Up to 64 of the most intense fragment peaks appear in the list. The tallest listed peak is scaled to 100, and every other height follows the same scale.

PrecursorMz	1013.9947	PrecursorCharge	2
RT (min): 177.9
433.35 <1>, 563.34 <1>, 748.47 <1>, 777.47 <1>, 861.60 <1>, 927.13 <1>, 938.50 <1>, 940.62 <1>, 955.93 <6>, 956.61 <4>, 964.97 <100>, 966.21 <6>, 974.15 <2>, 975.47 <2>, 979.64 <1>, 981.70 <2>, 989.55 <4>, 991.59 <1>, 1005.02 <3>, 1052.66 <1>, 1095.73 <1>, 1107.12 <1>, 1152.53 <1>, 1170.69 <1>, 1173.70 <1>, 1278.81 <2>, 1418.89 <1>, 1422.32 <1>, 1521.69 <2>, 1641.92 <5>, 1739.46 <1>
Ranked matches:
1. [+229.1629]-YLGQGLQYGS[+79.9663]FTDLR: 80%
2. [+229.1629]-YLGQGLQYGSFT[+79.9663]DLR: 20%
Observed mass: 2025.975 Da
Fragment annotation (top candidate):
precursor-H3PO4 2+	964.97
b13-H3PO4	1641.92
b7	989.55
precursor-H2O 2+	1005.02
b10-H3PO4	1278.81
b5	748.47
b3	563.34
y7-H3PO4	777.47

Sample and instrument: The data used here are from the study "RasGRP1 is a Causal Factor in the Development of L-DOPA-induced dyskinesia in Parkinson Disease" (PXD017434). The specimen is from Mus musculus. The study asks how striatal RasGRP1 contributes to L-DOPA-induced dyskinesia in a 6-hydroxydopamine lesioned mouse model of Parkinson disease. Striatum from wild type and RasGRP1 knockout mice treated with L-DOPA was analysed by TMT-labelled phosphoproteomics, with both genotypes multiplexed in each plex. Recorded for this sample: material: striatum; treatment: L-DOPA; extract: phosphopeptide enrichment (Fe-NTA). Digestion protease: trypsin. Spectra were acquired by CID fragmentation; the instrument was Orbitrap Fusion. Fragments were measured at unit resolution, so match them within 0.5 m/z.